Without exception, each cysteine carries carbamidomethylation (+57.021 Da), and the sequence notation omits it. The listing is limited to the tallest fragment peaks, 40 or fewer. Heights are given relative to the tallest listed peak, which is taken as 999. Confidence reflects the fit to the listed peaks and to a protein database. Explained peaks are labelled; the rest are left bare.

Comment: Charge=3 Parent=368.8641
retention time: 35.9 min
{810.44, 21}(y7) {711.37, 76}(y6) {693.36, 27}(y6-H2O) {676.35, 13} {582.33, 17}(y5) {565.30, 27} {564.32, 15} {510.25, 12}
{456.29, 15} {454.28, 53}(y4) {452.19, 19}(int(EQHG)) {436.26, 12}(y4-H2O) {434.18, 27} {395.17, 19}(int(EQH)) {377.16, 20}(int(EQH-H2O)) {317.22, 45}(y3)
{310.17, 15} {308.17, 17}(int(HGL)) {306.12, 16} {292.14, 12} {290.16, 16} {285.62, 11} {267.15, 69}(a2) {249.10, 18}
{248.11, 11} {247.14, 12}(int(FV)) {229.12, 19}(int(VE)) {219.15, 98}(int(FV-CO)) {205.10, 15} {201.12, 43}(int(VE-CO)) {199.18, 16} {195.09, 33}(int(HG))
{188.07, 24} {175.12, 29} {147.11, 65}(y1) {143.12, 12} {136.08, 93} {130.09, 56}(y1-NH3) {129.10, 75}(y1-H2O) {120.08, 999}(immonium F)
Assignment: FFVEQHGLK (secure, 99%)
Elemental formula: C53H77N13O13
Calculated mass: 1103.5764 Da
Explained intensity: 82%
Backbone bonds with an ion: 6 of 8
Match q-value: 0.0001
Taxon: Mus musculus
Precursor neutral mass: 1103.570 Da
Residues whose order the peaks leave open: G7-L8

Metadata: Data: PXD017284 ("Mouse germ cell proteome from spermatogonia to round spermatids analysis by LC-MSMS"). Sample species: Mus musculus. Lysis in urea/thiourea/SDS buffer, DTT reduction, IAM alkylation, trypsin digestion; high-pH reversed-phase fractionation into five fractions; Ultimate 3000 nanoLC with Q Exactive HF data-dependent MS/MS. Digestion enzyme: trypsin. Fragmentation was carried out by HCD, with Q Exactive HF as the instrument.